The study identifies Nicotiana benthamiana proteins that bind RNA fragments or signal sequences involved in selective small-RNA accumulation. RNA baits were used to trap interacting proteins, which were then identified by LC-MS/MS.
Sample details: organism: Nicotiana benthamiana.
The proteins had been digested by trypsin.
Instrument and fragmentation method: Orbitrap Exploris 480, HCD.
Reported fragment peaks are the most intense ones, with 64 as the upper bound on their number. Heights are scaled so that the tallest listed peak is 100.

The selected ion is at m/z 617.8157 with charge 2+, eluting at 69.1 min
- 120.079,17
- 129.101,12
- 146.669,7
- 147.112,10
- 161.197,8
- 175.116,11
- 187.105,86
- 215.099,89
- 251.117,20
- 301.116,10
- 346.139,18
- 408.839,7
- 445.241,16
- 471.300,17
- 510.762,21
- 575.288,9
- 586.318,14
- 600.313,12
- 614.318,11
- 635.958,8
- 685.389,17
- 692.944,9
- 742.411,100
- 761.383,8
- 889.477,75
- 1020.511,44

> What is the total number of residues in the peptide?
Residue count: 11.

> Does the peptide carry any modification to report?
No, none.

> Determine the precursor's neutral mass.
1233.617 Da, the result of (m/z minus 1.00728) times 2.

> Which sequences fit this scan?
DVMFGVDRPAK
Confidence in the match: 99%
Alternative assignments: -

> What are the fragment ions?
147.112	y1
471.300	y4
586.318	y5
685.389	y6
742.411	y7
889.477	y8
445.241	y8++
1020.511	y9
510.762	y9++
215.099	b2
346.139	b3
129.101	y1-H2O
187.105	a2
120.079	immonium F

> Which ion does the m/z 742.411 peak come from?
The ion y7 accounts for m/z 742.411: the last 7 residues (GVDRPAK), charge 1+.

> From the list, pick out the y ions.
y1, y4, y5, y6, y7, y8 and y9.

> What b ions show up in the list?
b2 and b3.

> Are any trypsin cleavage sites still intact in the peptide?
No.